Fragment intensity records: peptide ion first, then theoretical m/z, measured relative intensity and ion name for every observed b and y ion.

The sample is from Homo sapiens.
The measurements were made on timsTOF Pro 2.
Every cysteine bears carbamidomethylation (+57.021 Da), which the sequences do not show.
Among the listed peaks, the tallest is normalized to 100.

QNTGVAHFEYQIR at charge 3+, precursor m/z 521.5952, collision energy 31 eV
288.203 = 44 y2,
416.262 = 37 y3,
496.751 = 46 y7(2+),
532.270 = 37 y8(2+),
579.325 = 30 y4,
581.804 = 41 y9(2+),
610.315 = 43 y10(2+),
660.838 = 100 y11(2+),
708.342 = 35 b7,
708.367 = 58 y5,
855.411 = 28 b8,
855.436 = 68 y6,
984.453 = 25 b9,
992.495 = 26 y7,
1063.532 = 3 y8,
1162.600 = 19 y9,
1219.622 = 13 y10

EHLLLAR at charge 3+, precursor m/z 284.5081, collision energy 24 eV
246.156 = 51 y2,
267.109 = 51 b2,
359.240 = 58 y3,
380.193 = 100 b3,
472.324 = 45 y4,
493.277 = 33 b4

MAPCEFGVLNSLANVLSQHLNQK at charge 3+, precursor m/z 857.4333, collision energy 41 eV
300.138 = 53 b3,
389.214 = 49 y3,
460.168 = 43 b4,
484.270 = 69 y8(2+),
502.298 = 50 y4,
589.211 = 31 b5,
590.825 = 45 y10(2+),
626.344 = 38 y11(2+),
639.357 = 70 y5,
726.402 = 59 y13(2+),
736.279 = 23 b6,
767.416 = 40 y6,
783.423 = 77 y14(2+),
793.301 = 35 b7,
839.965 = 55 y15(2+),
854.448 = 64 y7,
889.500 = 35 y16(2+),
892.369 = 39 b8,
918.010 = 33 y17(2+),
967.532 = 52 y8,
991.545 = 100 y18(2+),
1056.066 = 46 y19(2+),
1066.600 = 13 y9,
1091.543 = 25 b20(2+),
1136.081 = 72 y20(2+),
1180.643 = 39 y10,
1184.608 = 26 y21(2+),
1212.594 = 8 b22(2+),
1220.126 = 40 y22(2+),
1251.680 = 28 y11,
1319.612 = 14 b12,
1364.765 = 18 y12,
1565.839 = 35 y14

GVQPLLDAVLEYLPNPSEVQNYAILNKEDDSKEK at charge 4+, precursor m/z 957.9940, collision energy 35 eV
285.156 = 26 b3,
606.309 = 33 y5,
608.377 = 25 b6,
721.336 = 29 y6,
723.404 = 32 b7,
794.441 = 18 b8,
893.509 = 28 b9,
1006.593 = 25 b10,
1055.519 = 34 y18(2+),
1104.045 = 50 y19(2+),
1135.636 = 36 b11,
1209.593 = 100 y21(2+),
1266.135 = 4 y22(2+),
1298.699 = 20 b12,
1347.667 = 37 y23(2+),
1411.783 = 12 b13,
1412.188 = 25 y24(2+)

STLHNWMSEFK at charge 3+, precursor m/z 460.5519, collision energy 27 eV
294.181 = 84 y2,
423.224 = 68 y3,
439.230 = 87 b4,
510.256 = 88 y4,
539.742 = 100 y8(2+),
553.273 = 56 b5,
596.284 = 76 y9(2+),
641.296 = 48 y5,
646.808 = 99 y10(2+),
739.352 = 78 b6,
827.376 = 63 y6,
941.419 = 57 y7,
1078.477 = 41 y8

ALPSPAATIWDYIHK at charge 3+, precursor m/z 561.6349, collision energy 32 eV
284.172 = 45 y2,
338.177 = 82 y5(2+),
397.256 = 40 y3,
431.216 = 100 y6(2+),
487.758 = 35 y7(2+),
537.303 = 56 b6,
560.319 = 60 y4,
573.801 = 71 y9(2+),
657.846 = 100 y11(2+),
675.346 = 87 y5,
701.362 = 85 y12(2+),
709.388 = 34 b8,
749.888 = 98 y13(2+),
861.425 = 68 y6,
974.509 = 23 y7,
1075.557 = 41 y8,
1146.594 = 32 y9,
1217.631 = 7 y10,
1314.684 = 17 y11,
1611.853 = 7 y14

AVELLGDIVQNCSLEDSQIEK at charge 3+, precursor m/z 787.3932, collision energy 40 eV
276.155 = 50 y2,
300.155 = 84 b3,
389.239 = 68 y3,
413.239 = 54 b4,
517.298 = 34 y4,
526.324 = 93 b5,
583.345 = 48 b6,
604.330 = 63 y5,
698.372 = 57 b7,
719.357 = 92 y6,
725.828 = 60 y12(2+),
775.362 = 69 y13(2+),
811.456 = 53 b8,
831.904 = 66 y14(2+),
848.400 = 64 y7,
889.417 = 37 y15(2+),
910.524 = 36 b9,
917.928 = 100 y16(2+),
961.484 = 70 y8,
974.470 = 48 y17(2+),
1031.012 = 59 y18(2+),
1038.583 = 69 b10,
1048.516 = 31 y9,
1152.626 = 34 b11,
1208.546 = 49 y10,
1322.589 = 66 y11,
1450.648 = 30 y12

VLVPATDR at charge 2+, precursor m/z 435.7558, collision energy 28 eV
290.146 = 22 y2,
391.194 = 50 y3,
462.231 = 32 y4,
559.283 = 100 y5,
658.352 = 81 y6,
771.436 = 43 y7

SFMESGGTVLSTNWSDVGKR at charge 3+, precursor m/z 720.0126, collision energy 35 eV
235.108 = 41 b2,
360.235 = 13 y3,
366.148 = 58 b3,
424.225 = 24 y7(2+),
459.304 = 24 y4,
481.246 = 11 y8(2+),
495.191 = 62 b4,
574.331 = 29 y5,
575.286 = 7 y10(2+),
582.223 = 40 b5,
631.828 = 32 y11(2+),
639.244 = 33 b6,
661.363 = 21 y6,
681.362 = 28 y12(2+),
696.266 = 31 b7,
731.886 = 31 y13(2+),
760.397 = 32 y14(2+),
788.908 = 29 y15(2+),
832.424 = 87 y16(2+),
847.442 = 29 y7,
896.382 = 29 b9,
896.945 = 71 y17(2+),
961.485 = 29 y8,
962.465 = 100 y18(2+),
992.459 = 19 b19(2+),
1009.466 = 11 b10,
1062.533 = 34 y9,
1149.565 = 9 y10,
1262.649 = 22 y11,
1361.717 = 24 y12,
1462.765 = 20 y13

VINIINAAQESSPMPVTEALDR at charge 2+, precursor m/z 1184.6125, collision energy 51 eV
440.287 = 43 b4,
474.267 = 32 y4,
603.310 = 30 y5,
667.414 = 46 b6,
704.357 = 77 y6,
738.451 = 100 b7,
803.426 = 30 y7,
809.488 = 50 b8,
900.479 = 75 y8,
937.547 = 23 b9,
1066.589 = 55 b10,
1128.572 = 13 y10,
1215.604 = 55 y11,
1240.653 = 43 b12,
1630.774 = 6 y15

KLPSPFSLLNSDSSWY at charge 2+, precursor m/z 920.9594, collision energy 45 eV
368.160 = 55 y2,
426.271 = 18 b4,
670.392 = 100 b6,
757.424 = 74 b7,
870.508 = 40 b8,
983.592 = 8 b9,
1097.635 = 47 b10,
1386.726 = 55 b13,
1415.648 = 41 y12,
1473.758 = 41 b14

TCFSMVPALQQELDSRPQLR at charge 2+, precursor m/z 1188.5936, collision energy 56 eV
496.186 = 37 b4,
513.314 = 68 y4,
627.227 = 57 b5,
756.448 = 100 y6,
1620.740 = 18 b14

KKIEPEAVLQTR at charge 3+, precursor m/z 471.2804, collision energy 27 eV
259.158 = 6 y4(2+),
276.167 = 45 y2,
404.225 = 87 y3,
517.309 = 39 y4,
616.378 = 100 y5,
687.415 = 43 y6,
725.419 = 54 b6,
796.456 = 39 b7,
895.525 = 7 b8